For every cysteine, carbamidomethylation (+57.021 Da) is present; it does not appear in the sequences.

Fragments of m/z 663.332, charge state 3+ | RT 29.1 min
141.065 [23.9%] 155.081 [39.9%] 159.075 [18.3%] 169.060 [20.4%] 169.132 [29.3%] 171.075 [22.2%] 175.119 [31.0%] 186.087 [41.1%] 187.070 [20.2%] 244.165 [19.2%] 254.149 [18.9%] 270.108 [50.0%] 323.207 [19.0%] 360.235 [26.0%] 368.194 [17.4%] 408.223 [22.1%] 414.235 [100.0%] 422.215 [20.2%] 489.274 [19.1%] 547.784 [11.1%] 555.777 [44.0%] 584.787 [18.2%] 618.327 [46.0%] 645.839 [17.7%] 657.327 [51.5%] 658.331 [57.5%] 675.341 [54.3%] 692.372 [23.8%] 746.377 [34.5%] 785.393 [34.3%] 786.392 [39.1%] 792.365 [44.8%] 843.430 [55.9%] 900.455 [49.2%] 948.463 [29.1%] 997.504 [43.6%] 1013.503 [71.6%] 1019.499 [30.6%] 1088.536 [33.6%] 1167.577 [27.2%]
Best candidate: GEPGPVGVQGPP(ox)GPAGEEGKR
How sure: tentative
Lower-ranked matches: GEP(ox)GPVGVQGPPGPAGEEGKR [doubtful]; GEPGPVGVQGP(ox)PGPAGEEGKR [doubtful]
Localization is not certain.
Explained peaks (first sequence):
* 1013.503 = y10
* 843.430 = y8
* 675.341 = y6
* 657.327 = parent-H2O 3+
* 900.455 = y9
* 618.327 = y5
* 555.777 = y11 2+
* 186.087 = int(QG)
* 155.081 = int(PG)
* 746.377 = y7
* 1088.536 = b12
* 175.119 = y1
* 1167.577 = y12
* 360.235 = y3
* 171.075 = int(P(ox)G)
* 408.223 = int(PGPVG)
* 169.060 = b2-H2O
* 422.215 = y8 2+
* 187.070 = b2
* 489.274 = y4
* 254.149 = int(GPV)
* 159.075 = a2

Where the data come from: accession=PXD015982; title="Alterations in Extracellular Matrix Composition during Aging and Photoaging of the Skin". The sample was taken from Homo sapiens. Experimental condition: material: skin, forearm (sun-exposed); extract: insoluble ECM fraction (CNBr digest). The protein sample was treated with trypsin for digestion. Data were collected on LTQ Orbitrap Velos.